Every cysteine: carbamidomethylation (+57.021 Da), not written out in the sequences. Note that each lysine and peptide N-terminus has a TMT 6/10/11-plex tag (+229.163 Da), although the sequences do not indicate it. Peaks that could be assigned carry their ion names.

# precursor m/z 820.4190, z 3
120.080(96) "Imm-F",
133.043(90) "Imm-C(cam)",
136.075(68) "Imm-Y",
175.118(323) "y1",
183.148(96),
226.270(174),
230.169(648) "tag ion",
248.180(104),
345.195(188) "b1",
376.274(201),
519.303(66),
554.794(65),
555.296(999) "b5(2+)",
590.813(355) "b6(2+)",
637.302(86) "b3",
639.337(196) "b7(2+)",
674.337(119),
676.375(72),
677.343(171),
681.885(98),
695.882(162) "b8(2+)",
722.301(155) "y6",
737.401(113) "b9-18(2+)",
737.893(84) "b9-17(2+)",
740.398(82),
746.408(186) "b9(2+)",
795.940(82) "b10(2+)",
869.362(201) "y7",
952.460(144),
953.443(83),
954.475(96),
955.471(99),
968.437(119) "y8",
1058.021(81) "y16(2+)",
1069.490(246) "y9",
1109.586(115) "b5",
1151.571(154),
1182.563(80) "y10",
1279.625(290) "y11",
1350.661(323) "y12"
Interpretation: DYEKDAPITVFGCMQAR, probability 99%
Modified residues: only the fixed ones | Calculated monoisotopic mass: 2458.2390 Da | Mass error: -1.6 ppm | Matched intensity: 74% | Bonds covered: 10 of 16 | Taxon: Homo sapiens | Observed mass: 2458.235 Da | Order not shown by the fragments: Y2-E3, K4-D5, G12-A16

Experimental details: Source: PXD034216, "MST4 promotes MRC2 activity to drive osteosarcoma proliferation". This one is from Homo sapiens. The sample: strain: SaOS-2; material: osteosarcoma cells; tmt mix: MST4 overexpression and empty vector control, three replicates each. Digestion was done with trypsin. Setup: Orbitrap Fusion, HCD.